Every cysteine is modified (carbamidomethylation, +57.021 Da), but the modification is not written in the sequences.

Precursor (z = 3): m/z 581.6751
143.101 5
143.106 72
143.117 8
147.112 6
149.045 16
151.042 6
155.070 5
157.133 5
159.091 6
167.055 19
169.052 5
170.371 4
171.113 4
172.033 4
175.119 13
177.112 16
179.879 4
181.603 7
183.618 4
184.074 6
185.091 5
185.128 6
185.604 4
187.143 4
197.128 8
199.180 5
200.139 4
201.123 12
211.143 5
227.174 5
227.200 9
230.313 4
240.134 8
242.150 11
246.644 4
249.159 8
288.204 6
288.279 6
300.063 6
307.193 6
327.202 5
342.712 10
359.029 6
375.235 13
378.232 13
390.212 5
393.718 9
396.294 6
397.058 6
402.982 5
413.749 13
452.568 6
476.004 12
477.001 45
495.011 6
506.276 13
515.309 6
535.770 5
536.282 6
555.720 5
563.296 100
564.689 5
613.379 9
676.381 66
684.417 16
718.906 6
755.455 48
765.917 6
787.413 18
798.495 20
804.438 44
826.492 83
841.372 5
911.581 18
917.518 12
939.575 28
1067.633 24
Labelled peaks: 175.12 y1, 288.20 y2, 375.24 y3, 506.28 y4, 563.30 y5, 676.38 y6, 804.44 y7, 917.52 y8, 613.38 b5, 307.19 b5++, 684.42 b6, 342.71 b6++, 755.46 b7, 378.23 b7++, 826.49 b8, 413.75 b8++, 939.58 b9, 1067.63 b10, 787.41 y7-NH3, 393.72 y7-H2O++, 798.50 a8, 911.58 a9, 143.12 int(LG-CO), 157.13 int(IA-CO), 171.11 int(LG), 185.13 int(IA), 201.12 int(SL), 242.15 int(LQ), 327.20 int(IAAA)
Sequences that fit:
- RPFVIAAALQLGMSLR (almost certain)
Modifications: none | Mass error: +0.5 ppm | Backbone bonds with an ion: 11 of 15 | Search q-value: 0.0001

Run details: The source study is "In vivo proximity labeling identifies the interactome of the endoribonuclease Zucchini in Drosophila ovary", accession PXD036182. This sample is of Drosophila melanogaster origin. The sample: material: ovary; genotype: transgenic Zucchini-TurboID; treatment: bait: Zucchini-TurboID; extract: streptavidin-enriched biotinylated peptides. For digestion, trypsin was used. Recorded with HCD fragmentation (instrument: Orbitrap Eclipse).